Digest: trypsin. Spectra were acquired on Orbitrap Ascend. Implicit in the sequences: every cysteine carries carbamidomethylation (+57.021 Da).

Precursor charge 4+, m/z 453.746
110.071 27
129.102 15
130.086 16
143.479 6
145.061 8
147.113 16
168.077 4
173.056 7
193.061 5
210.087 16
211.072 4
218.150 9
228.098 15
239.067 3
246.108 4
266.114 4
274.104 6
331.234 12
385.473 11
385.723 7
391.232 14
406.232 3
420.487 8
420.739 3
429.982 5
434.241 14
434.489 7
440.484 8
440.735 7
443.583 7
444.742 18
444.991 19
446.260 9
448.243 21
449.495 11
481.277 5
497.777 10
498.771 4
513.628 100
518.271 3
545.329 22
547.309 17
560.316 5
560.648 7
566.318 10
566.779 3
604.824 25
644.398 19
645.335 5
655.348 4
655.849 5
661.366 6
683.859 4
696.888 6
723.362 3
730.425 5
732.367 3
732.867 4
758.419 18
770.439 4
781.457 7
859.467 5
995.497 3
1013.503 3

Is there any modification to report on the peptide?
Nope.

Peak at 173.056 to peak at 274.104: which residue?
Observed 101.048, residue mass 101.048, matched to threonine (T).

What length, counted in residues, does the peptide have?
16 residues in total.

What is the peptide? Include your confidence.
DGTPIRDYIHVVDLAK [near certain, 99%]

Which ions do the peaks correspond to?
110.071 H immonium
129.102 y(1)-H2O
130.086 y(1)-NH3
145.061 a(2)
147.113 y(1)
173.056 b(2)
218.150 y(2)
246.108 a(3)
274.104 b(3)
331.234 y(3)
385.473 y(13)++++
385.723 y(13)++++ isotope
391.232 y(7)++
443.583 y(11)+++
446.260 y(4)
449.495 precursor-NH3++++
481.277 y(12)+++
513.628 y(13)+++
545.329 y(5)
547.309 y(14)+++
566.318 y(15)+++
644.398 y(6)
645.335 PIRDY internal
683.859 b(12)++
732.367 b(13)-H2O++
732.867 b(13)-H2O++ isotope
758.419 PIRDYI internal
781.457 y(7)
1013.503 b(9)-H2O